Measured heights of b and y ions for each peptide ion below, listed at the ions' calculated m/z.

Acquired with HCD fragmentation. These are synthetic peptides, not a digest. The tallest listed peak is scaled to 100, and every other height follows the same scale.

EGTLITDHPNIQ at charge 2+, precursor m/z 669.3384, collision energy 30
m/z 147.076, intensità 47 [y1]
m/z 187.071, intensità 8 [b2]
m/z 260.160, intensità 14 [y2]
m/z 288.119, intensità 42 [b3]
m/z 374.203, intensità 3 [y3]
m/z 401.203, intensità 18 [b4]
m/z 471.256, intensità 44 [y4]
m/z 514.287, intensità 4 [b5]
m/z 539.762, intensità 1 [b10^2+]
m/z 608.315, intensità 10 [y5]
m/z 723.342, intensità 12 [y6]
m/z 824.390, intensità 100 [y7]
m/z 867.421, intensità 4 [b8]
m/z 937.474, intensità 61 [y8]
m/z 1050.558, intensità 18 [y9]
m/z 1078.516, intensità 6 [b10]
m/z 1151.605, intensità 2 [y10]
m/z 1191.600, intensità 9 [b11]
m/z 1208.627, intensità 1 [y11]

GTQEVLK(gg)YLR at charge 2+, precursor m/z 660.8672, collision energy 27
m/z 159.076, intensità 6 [b2]
m/z 175.119, intensità 33 [y1]
m/z 287.135, intensità 8 [b3]
m/z 288.203, intensità 11 [y2]
m/z 416.178, intensità 28 [b4]
m/z 451.266, intensità 42 [y3]
m/z 515.246, intensità 21 [b5]
m/z 573.811, intensità 10 [b9^2+]
m/z 581.833, intensità 16 [y8^2+]
m/z 628.330, intensità 10 [b6]
m/z 632.356, intensità 20 [y9^2+]
m/z 693.404, intensità 52 [y4]
m/z 806.488, intensità 100 [y5]
m/z 870.468, intensità 17 [b7]
m/z 905.557, intensità 56 [y6]
m/z 1034.599, intensità 62 [y7]
m/z 1146.615, intensità 17 [b9]
m/z 1162.658, intensità 11 [y8]

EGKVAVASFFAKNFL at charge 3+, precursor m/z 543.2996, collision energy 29
m/z 132.102, intensità 52 [y1]
m/z 261.158, intensità 1 [y4^2+]
m/z 279.170, intensità 12 [y2]
m/z 292.674, intensità 1 [b6^2+]
m/z 296.676, intensità 1 [y5^2+]
m/z 315.166, intensità 6 [b3]
m/z 328.192, intensità 3 [b7^2+]
m/z 370.211, intensità 29 [y6^2+]
m/z 371.708, intensità 4 [b8^2+]
m/z 393.213, intensità 9 [y3]
m/z 414.235, intensità 11 [b4]
m/z 443.745, intensità 10 [y7^2+]
m/z 445.243, intensità 3 [b9^2+]
m/z 485.272, intensità 17 [b5]
m/z 487.261, intensità 1 [y8^2+]
m/z 521.308, intensità 45 [y4]
m/z 554.295, intensità 5 [b11^2+]
m/z 572.313, intensità 4 [y10^2+]
m/z 584.340, intensità 25 [b6]
m/z 592.345, intensità 100 [y5]
m/z 618.343, intensità 4 [b12^2+]
m/z 655.377, intensità 25 [b7]
m/z 657.366, intensità 3 [y12^2+]
m/z 675.364, intensità 23 [b13^2+]
m/z 721.414, intensità 6 [y13^2+]
m/z 739.414, intensità 92 [y6]
m/z 742.409, intensità 42 [b8]
m/z 748.898, intensità 10 [b14^2+]
m/z 886.482, intensità 16 [y7]
m/z 889.478, intensità 23 [b9]
m/z 973.514, intensità 10 [y8]
m/z 1036.546, intensità 3 [b10]
m/z 1044.551, intensità 2 [y9]
m/z 1107.583, intensità 5 [b11]

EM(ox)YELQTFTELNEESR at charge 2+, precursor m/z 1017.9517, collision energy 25
m/z 175.119, intensità 6 [y1]
m/z 262.151, intensità 12 [y2]
m/z 277.085, intensità 22 [b2]
m/z 391.194, intensità 12 [y3]
m/z 440.149, intensità 17 [b3]
m/z 520.236, intensità 14 [y4]
m/z 569.191, intensità 20 [b4]
m/z 634.279, intensità 33 [y5]
m/z 682.275, intensità 15 [b5]
m/z 747.363, intensità 26 [y6]
m/z 810.334, intensità 15 [b6]
m/z 876.406, intensità 20 [y7]
m/z 879.913, intensità 6 [y14^2+]
m/z 911.382, intensità 7 [b7]
m/z 977.453, intensità 62 [y8]
m/z 1058.450, intensità 4 [b8]
m/z 1124.522, intensità 54 [y9]
m/z 1225.570, intensità 100 [y10]
m/z 1353.628, intensità 71 [y11]
m/z 1466.712, intensità 43 [y12]
m/z 1595.755, intensità 12 [y13]
m/z 1758.818, intensità 13 [y14]

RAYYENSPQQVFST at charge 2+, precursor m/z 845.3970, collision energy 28
m/z 120.066, intensità 4 [y1]
m/z 207.098, intensità 18 [y2]
m/z 391.209, intensità 10 [b3]
m/z 442.698, intensità 4 [b7^2+]
m/z 453.234, intensità 13 [y4]
m/z 491.225, intensità 5 [b8^2+]
m/z 554.272, intensità 14 [b4]
m/z 555.254, intensità 29 [b9^2+]
m/z 581.293, intensità 2 [y5]
m/z 619.283, intensità 90 [b10^2+]
m/z 668.818, intensità 76 [b11^2+]
m/z 683.315, intensità 18 [b5]
m/z 742.352, intensità 13 [b12^2+]
m/z 797.358, intensità 26 [b6]
m/z 806.404, intensità 9 [y7]
m/z 884.390, intensità 100 [b7]
m/z 893.436, intensità 3 [y8]
m/z 1109.501, intensità 41 [b9]
m/z 1237.560, intensità 60 [b10]
m/z 1336.628, intensità 66 [b11]
m/z 1483.696, intensità 15 [b12]